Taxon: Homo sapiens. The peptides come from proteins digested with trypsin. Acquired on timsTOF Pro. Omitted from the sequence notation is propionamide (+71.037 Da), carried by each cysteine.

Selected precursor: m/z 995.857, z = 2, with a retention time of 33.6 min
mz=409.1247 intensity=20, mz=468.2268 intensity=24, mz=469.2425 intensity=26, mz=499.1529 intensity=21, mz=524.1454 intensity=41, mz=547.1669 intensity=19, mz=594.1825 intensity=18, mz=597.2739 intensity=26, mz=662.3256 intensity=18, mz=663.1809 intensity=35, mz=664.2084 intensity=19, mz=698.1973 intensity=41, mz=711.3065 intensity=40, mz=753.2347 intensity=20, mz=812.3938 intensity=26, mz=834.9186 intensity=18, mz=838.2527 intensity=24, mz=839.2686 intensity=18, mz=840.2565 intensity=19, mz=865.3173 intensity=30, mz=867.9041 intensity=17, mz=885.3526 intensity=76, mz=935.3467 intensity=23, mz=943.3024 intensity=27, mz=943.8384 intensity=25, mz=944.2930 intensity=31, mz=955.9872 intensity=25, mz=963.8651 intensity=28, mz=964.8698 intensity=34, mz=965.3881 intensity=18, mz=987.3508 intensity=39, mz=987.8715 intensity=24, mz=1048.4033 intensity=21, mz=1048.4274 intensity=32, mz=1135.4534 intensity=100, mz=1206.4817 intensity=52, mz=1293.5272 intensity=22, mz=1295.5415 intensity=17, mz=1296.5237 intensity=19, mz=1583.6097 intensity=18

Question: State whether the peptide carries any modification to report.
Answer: Yes. What should be reported: oxidation on M3.

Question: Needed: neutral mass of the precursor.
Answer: The calculation (m/z − 1.00728) × 2 returns 1989.699 Da.

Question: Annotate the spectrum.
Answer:
- b3, 409.1247
- y3, 468.2268
- b4, 524.1454
- y4, 597.2739
- b5, 698.1973
- y5, 711.3065
- b7-18, 838.2527
- y13^2, 865.3173
- y6, 885.3526
- b8, 943.3024
- y14-17^2, 943.8384
- parent-64^2, 963.8651
- parent-17^2, 987.3508
- y7, 1048.4274
- y8, 1135.4534
- y9, 1206.4817
- y10, 1293.5272

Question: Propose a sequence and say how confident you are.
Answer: SCM(ox)DCSASYCNECFK
Assignment confidence: 99%

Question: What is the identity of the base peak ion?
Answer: Peak m/z 1135.4534 -> y8: the last 8 residues (SYCNECFK), charge 1+.

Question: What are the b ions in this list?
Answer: b3, b4, b5 and b8.

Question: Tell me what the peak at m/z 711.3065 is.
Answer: m/z 711.3065 is assigned as y5, that is, the last 5 residues (NECFK), charge 1+.

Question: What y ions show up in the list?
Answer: y3, y4, y5, y6, y7, y8, y9, y10 and y13.